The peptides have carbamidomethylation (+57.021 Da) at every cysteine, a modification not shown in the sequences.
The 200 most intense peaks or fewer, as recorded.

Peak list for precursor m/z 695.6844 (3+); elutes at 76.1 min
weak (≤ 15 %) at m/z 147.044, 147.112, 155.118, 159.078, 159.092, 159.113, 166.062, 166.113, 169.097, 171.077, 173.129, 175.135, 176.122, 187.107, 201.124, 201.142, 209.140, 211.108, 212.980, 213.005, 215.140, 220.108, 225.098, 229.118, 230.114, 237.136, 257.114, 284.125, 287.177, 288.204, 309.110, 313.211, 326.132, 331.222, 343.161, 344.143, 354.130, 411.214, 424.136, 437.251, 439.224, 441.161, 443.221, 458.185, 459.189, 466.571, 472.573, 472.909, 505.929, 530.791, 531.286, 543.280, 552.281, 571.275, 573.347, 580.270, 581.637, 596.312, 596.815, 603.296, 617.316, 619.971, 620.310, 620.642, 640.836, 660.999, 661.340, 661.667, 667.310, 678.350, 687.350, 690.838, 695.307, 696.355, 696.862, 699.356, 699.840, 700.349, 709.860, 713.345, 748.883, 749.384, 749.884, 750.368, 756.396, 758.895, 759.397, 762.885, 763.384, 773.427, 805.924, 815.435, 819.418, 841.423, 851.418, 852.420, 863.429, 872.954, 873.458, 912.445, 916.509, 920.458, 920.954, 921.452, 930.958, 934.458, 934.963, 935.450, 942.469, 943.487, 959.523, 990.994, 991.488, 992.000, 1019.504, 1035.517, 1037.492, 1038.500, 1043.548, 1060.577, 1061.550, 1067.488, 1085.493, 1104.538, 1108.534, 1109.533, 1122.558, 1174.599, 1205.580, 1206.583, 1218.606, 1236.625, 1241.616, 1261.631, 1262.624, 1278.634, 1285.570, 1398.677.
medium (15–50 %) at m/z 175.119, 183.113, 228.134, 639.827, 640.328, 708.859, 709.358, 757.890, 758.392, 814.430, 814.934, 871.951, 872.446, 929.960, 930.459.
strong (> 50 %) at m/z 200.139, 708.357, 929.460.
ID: NIDDIVHSMTSVAEIERR
Probability: 0.99
Molecular formula: C86H145N27O31S
Share of listed intensity explained: 74%
Bonds covered: 13 of 17
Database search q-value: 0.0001
Organism: Dreissena polymorpha
Precursor neutral mass: 2084.031 Da
Residues whose order the peaks leave open: N1-I2, S11-V12, A13-E14, I15-E16
Peak assignments:
175.119,y1
331.222,y2
166.113,y2(2+)
573.347,y4
287.177,y4(2+)
773.427,y6
959.523,y8
1060.577,y9
530.791,y9(2+)
596.312,y10(2+)
639.827,y11(2+)
708.357,y12(2+)
757.890,y13(2+)
814.430,y14(2+)
871.951,y15(2+)
581.637,y15(3+)
929.460,y16(2+)
619.971,y16(3+)
228.134,b2
343.161,b3
458.185,b4
571.275,b5
313.211,y2-H2O
756.396,y6-NH3
1043.548,y9-NH3
1174.599,y10-NH3
1261.631,y11-NH3
1398.677,y12-NH3
699.356,y12-H2O(2+)
699.840,y12-NH3(2+)
748.883,y13-H2O(2+)
749.384,y13-NH3(2+)
805.924,y14-NH3(2+)
863.429,y15-NH3(2+)
920.458,y16-H2O(2+)
920.954,y16-NH3(2+)
211.108,b2-NH3
326.132,b3-NH3
441.161,b4-NH3
200.139,a2
543.280,a5
159.113,internal SV-CO
169.097,internal SV-H2O
187.107,internal SV
201.124,internal ID-CO
209.140,internal VH-CO
225.098,internal HS
229.118,internal ID
237.136,internal VH
344.143,internal IDD
437.251,internal IVHS
176.122,y1 isotope
201.142,a2 isotope
459.189,b4 isotope
596.815,y10(2+) isotope
620.310,y16(3+) isotope
620.642,y16(3+) 2nd isotope
640.328,y11(2+) isotope
640.836,y11(2+) 2nd isotope
708.859,y12(2+) isotope
709.358,y12(2+) 2nd isotope
709.860,y12(2+) 3rd isotope
749.884,y13-NH3(2+) isotope
758.392,y13(2+) isotope
758.895,y13(2+) 2nd isotope
759.397,y13(2+) 3rd isotope
814.934,y14(2+) isotope
815.435,y14(2+) 2nd isotope
872.446,y15(2+) isotope
872.954,y15(2+) 2nd isotope
873.458,y15(2+) 3rd isotope
921.452,y16-NH3(2+) isotope
929.960,y16(2+) isotope
930.459,y16(2+) 2nd isotope
930.958,y16(2+) 3rd isotope
1262.624,y11-NH3 isotope

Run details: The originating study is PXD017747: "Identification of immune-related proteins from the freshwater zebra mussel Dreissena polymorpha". The sample analysed here came from Dreissena polymorpha. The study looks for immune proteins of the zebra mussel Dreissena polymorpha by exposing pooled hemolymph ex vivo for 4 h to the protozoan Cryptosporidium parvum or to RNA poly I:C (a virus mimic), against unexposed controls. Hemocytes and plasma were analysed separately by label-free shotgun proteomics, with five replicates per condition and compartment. Enzyme used for proteolysis: trypsin. Run on Q Exactive HF.